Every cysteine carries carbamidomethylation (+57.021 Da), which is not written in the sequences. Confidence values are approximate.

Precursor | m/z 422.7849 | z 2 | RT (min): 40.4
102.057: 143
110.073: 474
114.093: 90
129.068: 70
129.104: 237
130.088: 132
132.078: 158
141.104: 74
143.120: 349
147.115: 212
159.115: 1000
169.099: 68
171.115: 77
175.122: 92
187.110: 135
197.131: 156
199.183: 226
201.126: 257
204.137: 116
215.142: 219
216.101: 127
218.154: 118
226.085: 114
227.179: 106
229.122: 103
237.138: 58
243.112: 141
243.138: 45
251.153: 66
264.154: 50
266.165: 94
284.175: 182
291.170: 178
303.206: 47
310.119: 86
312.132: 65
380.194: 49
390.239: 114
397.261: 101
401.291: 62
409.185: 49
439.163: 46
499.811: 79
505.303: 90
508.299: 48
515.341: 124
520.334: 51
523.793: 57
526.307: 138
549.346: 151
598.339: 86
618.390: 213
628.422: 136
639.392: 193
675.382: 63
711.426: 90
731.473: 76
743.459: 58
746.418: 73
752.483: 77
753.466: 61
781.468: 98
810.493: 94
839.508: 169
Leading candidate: ILITTVGK, 0.50 / LLITTVGK, 0.50
The sequence fits with Ile and with Leu.
Observed mass: 843.555 Da
Annotation (first sequence):
102.057: 143 <none>
110.073: 474 <none>
114.093: 90 <none>
129.068: 70 <none>
129.104: 237 <y1-H2O>
130.088: 132 <y1-NH3>
132.078: 158 <none>
141.104: 74 <none>
143.120: 349 <none>
147.115: 212 <y1>
159.115: 1000 <none>
169.099: 68 <none>
171.115: 77 <none>
175.122: 92 <none>
187.110: 135 <y2-NH3>
197.131: 156 <none>
199.183: 226 <a2>
201.126: 257 <none>
204.137: 116 <y2>
215.142: 219 <none>
216.101: 127 <none>
218.154: 118 <none>
226.085: 114 <none>
227.179: 106 <b2>
229.122: 103 <none>
237.138: 58 <none>
243.112: 141 <none>
243.138: 45 <none>
251.153: 66 <none>
264.154: 50 <none>
266.165: 94 <none>
284.175: 182 <none>
291.170: 178 <none>
303.206: 47 <y3>
310.119: 86 <none>
312.132: 65 <none>
380.194: 49 <none>
390.239: 114 <none>
397.261: 101 <none>
401.291: 62 <none>
409.185: 49 <none>
439.163: 46 <none>
499.811: 79 <none>
505.303: 90 <y5>
508.299: 48 <none>
515.341: 124 <none>
520.334: 51 <none>
523.793: 57 <none>
526.307: 138 <none>
549.346: 151 <none>
598.339: 86 <none>
618.390: 213 <y6>
628.422: 136 <none>
639.392: 193 <none>
675.382: 63 <none>
711.426: 90 <none>
731.473: 76 <y7>
743.459: 58 <none>
746.418: 73 <none>
752.483: 77 <none>
753.466: 61 <none>
781.468: 98 <none>
810.493: 94 <none>
839.508: 169 <none>

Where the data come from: Recorded for this sample: material: bacterial cells; medium: meat simulation medium; time: exponential growth phase. The peptides result from digestion with trypsin. Tandem mass spectra were obtained on Q Exactive HF-X by means of HCD fragmentation.